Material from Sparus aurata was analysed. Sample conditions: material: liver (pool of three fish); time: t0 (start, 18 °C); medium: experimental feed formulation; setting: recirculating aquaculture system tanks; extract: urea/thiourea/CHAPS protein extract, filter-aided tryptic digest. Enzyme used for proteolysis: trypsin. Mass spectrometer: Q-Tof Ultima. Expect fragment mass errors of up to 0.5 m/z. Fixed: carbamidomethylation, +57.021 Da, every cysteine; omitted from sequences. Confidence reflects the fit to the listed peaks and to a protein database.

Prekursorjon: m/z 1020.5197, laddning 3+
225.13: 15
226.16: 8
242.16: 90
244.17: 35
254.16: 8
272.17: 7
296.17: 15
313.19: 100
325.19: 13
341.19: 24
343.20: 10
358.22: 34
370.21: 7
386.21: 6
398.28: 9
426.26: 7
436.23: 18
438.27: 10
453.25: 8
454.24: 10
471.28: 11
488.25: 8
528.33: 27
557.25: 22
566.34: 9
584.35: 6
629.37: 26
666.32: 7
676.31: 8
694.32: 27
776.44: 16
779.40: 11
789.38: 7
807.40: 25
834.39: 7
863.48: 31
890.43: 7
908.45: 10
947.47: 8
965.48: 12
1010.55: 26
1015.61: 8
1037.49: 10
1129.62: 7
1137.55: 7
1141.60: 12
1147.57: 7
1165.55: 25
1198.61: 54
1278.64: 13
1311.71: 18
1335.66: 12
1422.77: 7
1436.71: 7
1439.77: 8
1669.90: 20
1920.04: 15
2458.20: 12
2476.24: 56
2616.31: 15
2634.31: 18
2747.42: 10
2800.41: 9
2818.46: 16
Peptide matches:
1) LQALGTPGTWDHITEQIGMFSFTGLNPK | high
Formula: C139H211N35O41S | Calculated monoisotopic mass: 3058.5222 Da | Error: +4.9 ppm | Explained intensity: 69% | Backbone bonds with an ion: 18 of 27 | Stretches of unproven order: L1-Q2, G5-T6, P7-D11, H12-I13, T14-E15, P27-K28
Assignments:
225.13: 15 [b2-17]
226.16: 8 [n/a]
242.16: 90 [b2]
244.17: 35 [y2]
254.16: 8 [n/a]
272.17: 7 [n/a]
296.17: 15 [b3-17]
313.19: 100 [b3]
325.19: 13 [n/a]
341.19: 24 [y3-17 or b7^2]
343.20: 10 [n/a]
358.22: 34 [y3]
370.21: 7 [n/a]
386.21: 6 [n/a]
398.28: 9 [a4]
426.26: 7 [b4]
436.23: 18 [n/a]
438.27: 10 [n/a]
453.25: 8 [y4-18]
454.24: 10 [y4-17]
471.28: 11 [y4]
488.25: 8 [n/a]
528.33: 27 [y5]
557.25: 22 [n/a]
566.34: 9 [b6-18]
584.35: 6 [b6]
629.37: 26 [y6]
666.32: 7 [n/a]
676.31: 8 [n/a]
694.32: 27 [n/a]
776.44: 16 [y7]
779.40: 11 [n/a]
789.38: 7 [n/a]
807.40: 25 [n/a]
834.39: 7 [n/a]
863.48: 31 [y8]
890.43: 7 [n/a]
908.45: 10 [n/a]
947.47: 8 [n/a]
965.48: 12 [n/a]
1010.55: 26 [y9]
1015.61: 8 [n/a]
1037.49: 10 [n/a]
1129.62: 7 [n/a]
1137.55: 7 [n/a]
1141.60: 12 [y10]
1147.57: 7 [n/a]
1165.55: 25 [n/a]
1198.61: 54 [y11]
1278.64: 13 [n/a]
1311.71: 18 [y12]
1335.66: 12 [n/a]
1422.77: 7 [y13-17]
1436.71: 7 [n/a]
1439.77: 8 [y13]
1669.90: 20 [y15]
1920.04: 15 [y17]
2458.20: 12 [y22-18]
2476.24: 56 [y22]
2616.31: 15 [y24-18]
2634.31: 18 [y24]
2747.42: 10 [y25]
2800.41: 9 [y26-18]
2818.46: 16 [y26]